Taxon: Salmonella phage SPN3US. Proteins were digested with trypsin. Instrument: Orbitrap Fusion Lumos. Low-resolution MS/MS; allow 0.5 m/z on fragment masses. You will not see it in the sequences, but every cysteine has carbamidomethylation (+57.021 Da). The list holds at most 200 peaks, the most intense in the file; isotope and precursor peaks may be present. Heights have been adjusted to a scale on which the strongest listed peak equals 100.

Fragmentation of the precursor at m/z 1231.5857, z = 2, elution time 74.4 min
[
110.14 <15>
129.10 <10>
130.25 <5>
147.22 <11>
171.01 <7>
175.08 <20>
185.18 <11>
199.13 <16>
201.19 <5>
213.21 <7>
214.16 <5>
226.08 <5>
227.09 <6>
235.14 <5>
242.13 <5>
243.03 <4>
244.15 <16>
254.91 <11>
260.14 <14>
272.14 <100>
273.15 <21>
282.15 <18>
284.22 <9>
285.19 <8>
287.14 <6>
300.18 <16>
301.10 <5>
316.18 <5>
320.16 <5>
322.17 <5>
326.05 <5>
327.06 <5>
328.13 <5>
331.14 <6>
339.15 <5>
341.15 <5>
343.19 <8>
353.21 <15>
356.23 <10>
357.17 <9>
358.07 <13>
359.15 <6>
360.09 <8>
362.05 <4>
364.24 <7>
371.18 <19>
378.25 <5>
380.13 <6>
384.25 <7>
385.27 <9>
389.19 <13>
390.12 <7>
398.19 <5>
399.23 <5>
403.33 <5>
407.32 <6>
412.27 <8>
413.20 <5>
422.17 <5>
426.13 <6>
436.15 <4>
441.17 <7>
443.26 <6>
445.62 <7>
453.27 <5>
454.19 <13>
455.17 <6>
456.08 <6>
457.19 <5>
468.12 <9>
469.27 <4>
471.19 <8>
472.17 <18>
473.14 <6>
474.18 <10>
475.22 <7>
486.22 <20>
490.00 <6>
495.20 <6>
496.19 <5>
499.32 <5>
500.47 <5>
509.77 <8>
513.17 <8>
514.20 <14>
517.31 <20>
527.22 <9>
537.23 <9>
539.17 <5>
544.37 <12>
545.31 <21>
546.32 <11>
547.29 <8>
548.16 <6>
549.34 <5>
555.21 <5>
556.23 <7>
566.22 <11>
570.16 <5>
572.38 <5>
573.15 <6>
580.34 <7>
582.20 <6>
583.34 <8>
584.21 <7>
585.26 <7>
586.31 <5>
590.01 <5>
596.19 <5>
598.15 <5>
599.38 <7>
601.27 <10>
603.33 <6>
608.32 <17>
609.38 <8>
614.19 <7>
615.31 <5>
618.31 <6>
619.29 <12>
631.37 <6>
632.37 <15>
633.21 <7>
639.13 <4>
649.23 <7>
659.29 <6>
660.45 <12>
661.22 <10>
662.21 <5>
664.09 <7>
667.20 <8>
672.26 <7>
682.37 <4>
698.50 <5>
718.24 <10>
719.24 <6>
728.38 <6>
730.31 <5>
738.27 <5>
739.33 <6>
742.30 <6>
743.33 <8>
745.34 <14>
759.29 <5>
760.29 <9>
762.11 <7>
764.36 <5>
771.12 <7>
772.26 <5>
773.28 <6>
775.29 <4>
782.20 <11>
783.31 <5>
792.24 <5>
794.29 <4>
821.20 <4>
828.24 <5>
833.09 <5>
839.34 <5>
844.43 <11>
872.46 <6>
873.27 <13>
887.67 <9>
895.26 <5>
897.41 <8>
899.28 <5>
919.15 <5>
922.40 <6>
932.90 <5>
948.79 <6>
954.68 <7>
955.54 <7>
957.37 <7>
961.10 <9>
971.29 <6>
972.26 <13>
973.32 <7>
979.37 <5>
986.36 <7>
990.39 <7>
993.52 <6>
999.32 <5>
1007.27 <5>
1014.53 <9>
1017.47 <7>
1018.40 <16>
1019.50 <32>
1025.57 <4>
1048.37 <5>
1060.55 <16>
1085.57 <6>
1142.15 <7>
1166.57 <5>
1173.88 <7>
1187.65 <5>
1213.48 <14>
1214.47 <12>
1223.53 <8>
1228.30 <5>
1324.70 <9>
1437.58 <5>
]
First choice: DPSATM[+15.9949]YDQLTYSEVLDKELK (99%)
Molecular formula: C107H168N24O40S; Monoisotopic mass: 2461.1570 Da; Bond coverage: 14 of 20; Neutral mass: 2461.157 Da; Residues the ladder does not order: D1-S3, A4-T5, D8-L10, S13-E14
Annotated peaks:
ion	m/z
y1	147.22
y2	260.14
y3	389.19
y4	517.31
y5	632.37
y6	745.34
y7	844.43
y9	1060.55
y10	1223.53
y11	1324.70
b3	300.18
b5	472.17
b6	619.29
b7	782.20
y1-H2O	129.10
y2-H2O	242.13
y4-H2O	499.32
y6-NH3	728.38
y8-H2O	955.54
b3-H2O	282.15
b4-H2O	353.21
b5-H2O	454.19
b6-H2O	601.27
b9-H2O	1007.27
a2	185.18
a3	272.14
b4 or y3-H2O	371.18
b5 M+1	473.14
y5 M+1	633.21
b7 M+1	783.31